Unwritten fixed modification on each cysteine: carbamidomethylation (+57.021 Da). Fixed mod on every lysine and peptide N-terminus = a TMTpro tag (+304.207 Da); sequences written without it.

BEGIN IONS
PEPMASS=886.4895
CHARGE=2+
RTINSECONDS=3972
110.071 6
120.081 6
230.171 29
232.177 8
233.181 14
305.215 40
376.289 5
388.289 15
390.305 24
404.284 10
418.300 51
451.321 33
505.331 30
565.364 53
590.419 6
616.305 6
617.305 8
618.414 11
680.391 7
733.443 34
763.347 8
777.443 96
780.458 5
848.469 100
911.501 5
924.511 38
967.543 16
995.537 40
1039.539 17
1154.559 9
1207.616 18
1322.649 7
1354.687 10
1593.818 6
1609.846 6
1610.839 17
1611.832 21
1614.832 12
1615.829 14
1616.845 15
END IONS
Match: LSLDDFPDNK (very strong, 99%)
Formula: C67[13C]14H128N14[15N]4O25
Monoisotopic mass: 1770.9649 Da
Precursor error: -0.3 ppm
Intensity explained: 75%
Cleavages seen: 9 of 9
Precursor neutral mass: 1770.964 Da
Stretches of unproven order: none
Peak assignments: b5 at 848.469, y4 at 777.443, y2 at 565.364, b1 at 418.300, tag ion at 305.215, b6 at 995.537, y5 at 924.511, b4 at 733.443, y1 at 451.321, b2 at 505.331, a1 at 390.305, b8 at 1207.616, y6 at 1039.539, a6 at 967.543, b3 at 618.414, y9 at 1354.687, y7 at 1154.559, y3 at 680.391, a3 at 590.419, immonium F at 120.081

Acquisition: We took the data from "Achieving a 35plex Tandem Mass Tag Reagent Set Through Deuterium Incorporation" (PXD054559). Sample species: Homo sapiens. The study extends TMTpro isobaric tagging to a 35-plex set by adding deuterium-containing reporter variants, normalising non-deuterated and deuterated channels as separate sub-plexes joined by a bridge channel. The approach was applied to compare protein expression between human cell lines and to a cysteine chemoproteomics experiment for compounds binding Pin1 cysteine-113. Recorded for this sample: material: cells. Protein digestion was performed with trypsin. Peptide fragmentation: HCD.